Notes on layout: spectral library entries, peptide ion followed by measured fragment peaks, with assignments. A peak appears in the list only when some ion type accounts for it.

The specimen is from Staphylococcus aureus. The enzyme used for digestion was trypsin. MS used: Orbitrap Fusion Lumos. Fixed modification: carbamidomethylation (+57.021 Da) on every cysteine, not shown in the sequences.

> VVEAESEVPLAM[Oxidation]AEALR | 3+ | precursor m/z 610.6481
171.1485 11 a2
175.1188 4 y1
199.1436 8 b2
282.1810 4 int PLA
328.1878 4 b3
330.1309 5 int EAE
399.2228 4 b4
488.2801 5 y4
559.3195 15 y5
597.2897 7 b6-H2O
642.3558 9 y6-CH4SO
706.3555 9 y6
713.3929 24 y7-CH4SO
726.3370 5 b7-H2O
744.3425 9 b7
777.3919 35 y7
843.4162 9 b8
890.4810 12 y8
923.5283 44 y9-CH4SO
987.5294 100 y9
P(correct): 0.99